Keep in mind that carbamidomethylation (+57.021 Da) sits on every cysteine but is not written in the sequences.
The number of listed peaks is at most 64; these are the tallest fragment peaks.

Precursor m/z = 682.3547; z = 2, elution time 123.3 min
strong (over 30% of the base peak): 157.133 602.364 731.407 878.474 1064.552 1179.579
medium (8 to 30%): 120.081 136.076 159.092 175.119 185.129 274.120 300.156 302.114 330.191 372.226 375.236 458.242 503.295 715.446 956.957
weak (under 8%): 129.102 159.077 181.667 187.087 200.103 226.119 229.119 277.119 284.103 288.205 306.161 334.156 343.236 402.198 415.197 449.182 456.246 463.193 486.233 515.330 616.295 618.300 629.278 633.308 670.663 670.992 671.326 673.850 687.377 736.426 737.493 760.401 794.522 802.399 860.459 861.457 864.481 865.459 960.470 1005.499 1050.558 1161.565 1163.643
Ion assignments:
878.47	y7
731.41	y6
1179.58	y9
157.13	a2
1064.55	y8
602.36	y5
159.09	immonium W
300.16	b3
503.30	y4
274.12	DW-CO internal
185.13	b2
302.11	DW internal
175.12	y1
375.24	y3
120.08	immonium F
458.24	a4
449.18	DWF internal
229.12	LD internal
306.16	WF-CO internal
277.12	FE internal
415.20	LDW internal
334.16	WF internal
861.46	y7-H2O isotope
860.46	y7-H2O
486.23	b4
288.21	y2
633.31	b5
1161.57	y9-H2O
Candidate: ALDWFEVQSIR - 0.99
Modified residues: none | Elemental formula: C63H94N16O18 | Source protein: Conserved protein (Rv1498A, I6XY36)

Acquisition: Sampled organism(s): Mycobacterium tuberculosis H37Rv. The peptides result from digestion with trypsin. For these measurements the instrument was Orbitrap Eclipse.